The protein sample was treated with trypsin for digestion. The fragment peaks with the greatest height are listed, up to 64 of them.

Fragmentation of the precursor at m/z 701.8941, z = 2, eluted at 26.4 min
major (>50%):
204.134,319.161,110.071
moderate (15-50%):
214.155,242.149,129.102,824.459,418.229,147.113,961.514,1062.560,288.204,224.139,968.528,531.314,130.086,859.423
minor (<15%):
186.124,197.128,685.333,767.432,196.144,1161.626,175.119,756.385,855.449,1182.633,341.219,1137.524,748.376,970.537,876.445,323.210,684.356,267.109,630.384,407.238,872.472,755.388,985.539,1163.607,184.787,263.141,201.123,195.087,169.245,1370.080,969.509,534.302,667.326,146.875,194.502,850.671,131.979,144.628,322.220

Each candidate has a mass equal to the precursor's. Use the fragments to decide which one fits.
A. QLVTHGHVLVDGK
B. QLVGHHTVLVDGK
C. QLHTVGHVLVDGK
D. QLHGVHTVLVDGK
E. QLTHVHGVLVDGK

Result: A, QLVTHGHVLVDGK. A count of matched b and y ions gives 15 for A, 12 for B, 12 for C, 10 for D and 11 for E.

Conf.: high
Assigned peaks: {"110.071": "imm(H)", "129.102": "y1-H2O", "130.086": "y1-NH3", "147.113": "y1", "186.124": "y2-H2O", "195.087": "internal-HG", "201.123": "internal-VT", "204.134": "y2", "214.155": "a2", "224.139": "b2-H2O", "242.149": "b2", "319.161": "y3", "323.210": "b3-H2O", "341.219": "b3", "407.238": "internal-GHVL", "418.229": "y4", "531.314": "y5", "534.302": "b10-NH3++", "630.384": "y6", "755.388": "b7-H2O", "756.385": "b7-NH3", "767.432": "y7", "824.459": "y8", "855.449": "b8-NH3", "872.472": "b8", "961.514": "y9", "968.528": "b9-NH3", "985.539": "b9", "1062.560": "y10", "1161.626": "y11", "1182.633": "b11-NH3"}